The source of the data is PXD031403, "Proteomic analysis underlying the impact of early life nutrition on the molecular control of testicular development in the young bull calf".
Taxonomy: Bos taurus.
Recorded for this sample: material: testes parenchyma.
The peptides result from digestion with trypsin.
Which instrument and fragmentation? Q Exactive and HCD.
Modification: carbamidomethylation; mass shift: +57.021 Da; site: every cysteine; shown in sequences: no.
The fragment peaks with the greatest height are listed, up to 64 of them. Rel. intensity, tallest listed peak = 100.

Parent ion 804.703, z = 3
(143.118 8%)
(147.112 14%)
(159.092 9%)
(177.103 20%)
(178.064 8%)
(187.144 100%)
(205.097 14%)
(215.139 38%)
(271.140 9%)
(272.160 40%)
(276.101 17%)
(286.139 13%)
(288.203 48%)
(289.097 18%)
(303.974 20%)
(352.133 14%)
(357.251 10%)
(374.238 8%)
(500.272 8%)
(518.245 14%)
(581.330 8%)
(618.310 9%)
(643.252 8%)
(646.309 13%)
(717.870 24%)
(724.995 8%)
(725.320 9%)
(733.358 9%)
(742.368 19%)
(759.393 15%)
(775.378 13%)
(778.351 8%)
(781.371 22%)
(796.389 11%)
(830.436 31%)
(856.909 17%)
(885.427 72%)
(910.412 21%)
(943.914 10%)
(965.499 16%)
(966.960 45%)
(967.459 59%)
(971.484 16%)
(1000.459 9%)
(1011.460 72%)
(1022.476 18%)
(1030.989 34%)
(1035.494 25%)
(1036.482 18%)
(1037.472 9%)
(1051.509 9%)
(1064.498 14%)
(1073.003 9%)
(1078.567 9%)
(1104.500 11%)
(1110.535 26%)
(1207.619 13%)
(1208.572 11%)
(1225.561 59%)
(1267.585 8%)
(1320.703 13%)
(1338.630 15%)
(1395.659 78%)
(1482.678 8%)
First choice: GFM[Oxidation]QYGYDGRDYLALNEDLR
Certainty: 0.50
Not ruled out: GFM[Oxidation]QYGYDGRDYIALNEDLR - 0.50
The sequence fits with Ile and with Leu.
Precursor neutral mass: 2411.087 Da
Fragment annotation, assuming the first: y2+ +LR 288.20 | y5+ +NED 646.31 | y6+ +L 759.39 | y7+ +A 830.44 | y12++ 717.87 | y13++ +D 775.38 | y14++ +Y 856.91 | y15++ +G 885.43 | y16++ +Y 966.96 | y17++ +Q 1030.99 | y18++ +M[Oxidation] 1104.50 | b2+ +GF 205.10 | b3+ +M[Oxidation] 352.13 | b5+ +QY 643.25 | y6-NH3+ 742.37 | y17-NH3++ 1022.48 | a2+ 177.10 | y16++ iso1 967.46
Probably co-isolated: TIGLDVTEYEDNLK [z=2] - y1+ 147.11 | b2+ 215.14 | b3+ 272.16 | y3+ 374.24 | b5+ 500.27 | y5+ 618.31 | y6+ 781.37 | y7+ 910.41 | y8+ 1011.46 | y9+ 1110.54 | y10+ 1225.56 | y12+ 1395.66